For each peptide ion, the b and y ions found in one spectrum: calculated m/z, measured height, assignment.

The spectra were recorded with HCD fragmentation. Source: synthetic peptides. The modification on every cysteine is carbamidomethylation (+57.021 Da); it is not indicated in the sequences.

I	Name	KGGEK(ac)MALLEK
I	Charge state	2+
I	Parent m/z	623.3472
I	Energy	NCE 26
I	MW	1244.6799
(147.113,80) <y1>
(186.124,12) <b2>
(276.155,74) <y2>
(372.188,11) <b4>
(372.689,17) <b7(2+)>
(389.239,45) <y3>
(429.231,14) <b8(2+)>
(485.773,9) <b9(2+)>
(502.324,17) <y4>
(530.789,3) <y9(2+)>
(542.293,11) <b5>
(550.294,8) <b10(2+)>
(559.300,7) <y10(2+)>
(573.361,20) <y5>
(673.334,17) <b6>
(704.401,18) <y6>
(744.371,34) <b7>
(857.455,78) <b8>
(874.507,20) <y7>
(970.539,78) <b9>
(1003.549,3) <y8>
(1060.571,16) <y9>
(1099.582,66) <b10>
(1117.592,100) <y10>

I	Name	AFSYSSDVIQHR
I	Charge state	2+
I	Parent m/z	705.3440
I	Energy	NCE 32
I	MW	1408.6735
(175.119,19) <y1>
(219.113,49) <b2>
(306.145,29) <b3>
(312.178,20) <y2>
(440.236,30) <y3>
(471.244,12) <y8(2+)>
(552.775,13) <y9(2+)>
(553.320,31) <y4>
(596.291,19) <y10(2+)>
(652.389,38) <y5>
(669.826,4) <y11(2+)>
(767.416,24) <y6>
(854.448,51) <y7>
(941.480,100) <y8>
(1104.543,36) <y9>
(1191.575,68) <y10>

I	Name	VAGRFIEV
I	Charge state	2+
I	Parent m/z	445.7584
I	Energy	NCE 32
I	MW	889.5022
(118.086,26) <y1>
(171.113,15) <b2>
(247.129,2) <y2>
(384.235,11) <b4>
(387.219,2) <b7(2+)>
(531.304,19) <b5>
(644.388,23) <b6>
(663.382,1) <y5>
(720.404,66) <y6>
(773.430,41) <b7>
(791.441,100) <y7>

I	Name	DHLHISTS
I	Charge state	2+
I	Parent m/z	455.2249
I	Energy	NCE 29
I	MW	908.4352
(106.050,13) <y1>
(207.098,34) <y2>
(252.122,9) <b4(2+)>
(253.093,33) <b2>
(294.130,4) <y3>
(308.664,18) <b5(2+)>
(352.180,47) <b6(2+)>
(366.177,24) <b3>
(402.704,13) <b7(2+)>
(503.236,100) <b4>
(544.273,2) <y5>
(616.320,36) <b5>
(657.357,8) <y6>
(703.352,14) <b6>